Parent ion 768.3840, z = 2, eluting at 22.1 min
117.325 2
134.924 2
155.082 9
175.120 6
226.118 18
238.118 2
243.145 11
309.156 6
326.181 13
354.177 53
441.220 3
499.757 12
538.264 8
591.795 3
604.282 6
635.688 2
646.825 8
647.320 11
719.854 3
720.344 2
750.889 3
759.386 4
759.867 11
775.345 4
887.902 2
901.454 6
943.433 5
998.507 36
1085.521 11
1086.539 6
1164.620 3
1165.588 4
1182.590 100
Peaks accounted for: 175.120 (y1 +R) | 441.220 (y3 +HE) | 604.282 (y4 +Y) | 901.454 (y7 +PTV) | 998.507 (y8 +P) | 499.757 (y8 2+) | 1085.521 (y9 +S) | 1182.590 (y10 +P) | 591.795 (y10 2+) | 719.854 (y13 2+ +GAQ) | 155.082 (b2 +PG) | 226.118 (b3 +A) | 354.177 (b4 +Q) | 538.264 (b6 +PS) | 646.825 (y11-H2O 2+) | 647.320 (y11-NH3 2+) | 326.181 (a4) | 759.386 (parent-H2O 2+) | 759.867 (parent-NH3 2+)
Putative peptide: PGAQPSPPTVYHER - almost certain, 99%
Modified residues: none
Elemental formula: C68H102N20O21
Share of listed intensity explained: 85%
Backbone bonds with an ion: 10 of 13
Protein: Josephin-2 (JOSD2, Q8TAC2)
Position in protein: 5-18
Species: Homo sapiens
Specificity: one end was not made by the enzyme

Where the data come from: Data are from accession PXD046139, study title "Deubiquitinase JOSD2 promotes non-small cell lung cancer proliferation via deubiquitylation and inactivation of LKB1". Organism(s): Homo sapiens. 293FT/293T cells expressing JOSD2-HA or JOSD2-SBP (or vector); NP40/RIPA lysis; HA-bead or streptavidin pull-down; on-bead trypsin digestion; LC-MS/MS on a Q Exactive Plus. Recorded for this sample: material: cell lysate affinity pull-down. Proteins were cut into peptides with trypsin. MS/MS on Q Exactive Plus, fragmentation by HCD.